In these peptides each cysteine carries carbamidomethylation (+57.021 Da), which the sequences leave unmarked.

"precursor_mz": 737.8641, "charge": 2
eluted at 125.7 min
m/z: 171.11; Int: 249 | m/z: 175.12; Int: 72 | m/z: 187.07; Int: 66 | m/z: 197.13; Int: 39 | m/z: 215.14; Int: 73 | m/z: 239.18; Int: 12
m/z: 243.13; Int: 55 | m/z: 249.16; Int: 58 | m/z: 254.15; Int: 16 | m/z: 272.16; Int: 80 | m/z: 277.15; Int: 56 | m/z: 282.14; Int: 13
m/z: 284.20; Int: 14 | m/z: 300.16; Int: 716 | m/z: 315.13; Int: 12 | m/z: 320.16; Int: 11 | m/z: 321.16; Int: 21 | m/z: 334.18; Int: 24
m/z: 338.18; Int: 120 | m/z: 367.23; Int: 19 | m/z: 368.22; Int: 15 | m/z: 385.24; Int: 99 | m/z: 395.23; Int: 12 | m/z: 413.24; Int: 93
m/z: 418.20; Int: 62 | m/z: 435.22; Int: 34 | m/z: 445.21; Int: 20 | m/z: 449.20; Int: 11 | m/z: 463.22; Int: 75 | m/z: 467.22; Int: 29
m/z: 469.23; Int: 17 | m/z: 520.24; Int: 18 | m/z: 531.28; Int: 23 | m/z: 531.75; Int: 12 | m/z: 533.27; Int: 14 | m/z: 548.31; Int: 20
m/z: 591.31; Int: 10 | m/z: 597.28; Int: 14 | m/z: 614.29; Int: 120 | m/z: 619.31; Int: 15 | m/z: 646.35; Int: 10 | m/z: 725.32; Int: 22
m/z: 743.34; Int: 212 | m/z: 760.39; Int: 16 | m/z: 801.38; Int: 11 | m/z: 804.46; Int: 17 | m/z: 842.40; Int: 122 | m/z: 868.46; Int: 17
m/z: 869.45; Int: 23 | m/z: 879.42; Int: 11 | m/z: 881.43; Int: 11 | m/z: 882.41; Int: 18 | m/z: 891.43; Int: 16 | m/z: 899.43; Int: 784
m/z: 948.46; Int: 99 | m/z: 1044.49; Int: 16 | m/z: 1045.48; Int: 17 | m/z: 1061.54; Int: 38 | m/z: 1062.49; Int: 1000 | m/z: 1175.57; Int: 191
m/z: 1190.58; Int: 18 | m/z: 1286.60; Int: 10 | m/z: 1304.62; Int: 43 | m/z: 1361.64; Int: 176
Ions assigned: [(175.12, "y1"), (338.18, "y2"), (467.22, "y3"), (614.29, "y4"), (743.34, "y5"), (842.40, "y6"), (899.43, "y7"), (1062.49, "y8"), (531.75, "y8^2"), (1175.57, "y9"), (1304.62, "y10"), (1361.64, "y11"), (171.11, "b2"), (300.16, "b3"), (413.24, "b4"), (321.16, "y2-NH3"), (725.32, "y5-H2O"), (882.41, "y7-NH3"), (1044.49, "y8-H2O"), (1286.60, "y10-H2O"), (282.14, "b3-H2O"), (395.23, "b4-H2O"), (272.16, "a3"), (385.24, "a4"), (187.07, "GE internal"), (215.14, "EI-CO internal"), (243.13, "EI internal"), (249.16, "IY-CO internal"), (277.15, "IY internal"), (320.16, "YGV internal"), (334.18, "IYG internal"), (449.20, "YGVE internal"), (463.22, "GEIY internal")]
Proposed peptides:
  IGEIYGVEFEYR (very high, 99%)
Calculated mass: 1473.7140 Da | Mass error: -0.2 ppm | Intensity explained: 87% | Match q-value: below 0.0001
Further peaks fit a co-eluting peptide: LGLELGMNIETQR/2 at m/z 737.39, with b3 284.20, y4 533.27, y5 646.35, y6 760.39, y8 948.46, y9 1061.54, y10 1190.58

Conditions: The analysed material came from Aquifex aeolicus. Recorded for this sample: strain: VF5; material: cells; medium: SME mineral medium with thiosulfate under H2/CO2; time: late exponential phase; extract: total protein extract (5% SDS), S-Trap digestion. Digestion enzyme: trypsin. Spectra were acquired by HCD fragmentation; the instrument was Q Exactive.